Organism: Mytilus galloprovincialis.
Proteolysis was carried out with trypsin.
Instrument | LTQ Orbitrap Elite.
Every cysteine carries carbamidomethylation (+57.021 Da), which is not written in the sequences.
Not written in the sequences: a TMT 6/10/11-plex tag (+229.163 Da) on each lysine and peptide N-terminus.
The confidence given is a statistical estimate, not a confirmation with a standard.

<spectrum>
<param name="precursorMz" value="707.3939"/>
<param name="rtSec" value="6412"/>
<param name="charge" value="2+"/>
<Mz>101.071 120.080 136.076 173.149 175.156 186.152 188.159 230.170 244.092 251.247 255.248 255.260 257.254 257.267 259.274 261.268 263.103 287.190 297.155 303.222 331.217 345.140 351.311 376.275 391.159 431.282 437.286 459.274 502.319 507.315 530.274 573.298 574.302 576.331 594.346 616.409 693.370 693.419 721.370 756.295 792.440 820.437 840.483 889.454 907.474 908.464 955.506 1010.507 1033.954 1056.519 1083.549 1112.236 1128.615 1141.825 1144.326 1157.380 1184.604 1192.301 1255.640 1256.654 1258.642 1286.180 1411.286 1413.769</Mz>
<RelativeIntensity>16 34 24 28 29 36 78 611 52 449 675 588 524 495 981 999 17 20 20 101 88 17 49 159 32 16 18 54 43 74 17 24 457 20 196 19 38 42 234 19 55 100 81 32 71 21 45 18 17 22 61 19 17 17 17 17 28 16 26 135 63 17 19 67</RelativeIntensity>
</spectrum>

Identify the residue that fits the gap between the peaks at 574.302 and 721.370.
They sit 147.068 apart, and that matches phenylalanine (F) (residue mass 147.068).

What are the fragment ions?
376.28  y1 +K
507.32  y2 +M
594.35  y3 +S
693.42  y4 +V
840.48  y5 +F
955.51  y6 +D
331.22  b1 +T
459.27  b2 +Q
574.30  b3 +D
721.37  b4 +F
820.44  b5 +V
907.47  b6 +S
576.33  y3-H2O
889.45  b6-H2O
303.22  a1
431.28  a2
792.44  a5
1413.77  prec
391.16  internal QDF
101.07  immonium Q
120.08  immonium F
230.17  whole tag

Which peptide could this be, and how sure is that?
TQDFVSMK
Probability: 99%

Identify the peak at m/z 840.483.
That's y5 at m/z 840.483, in other words the last 5 residues (FVSMK), charge 1+.

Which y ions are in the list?
y1, y2, y3, y4, y5 and y6.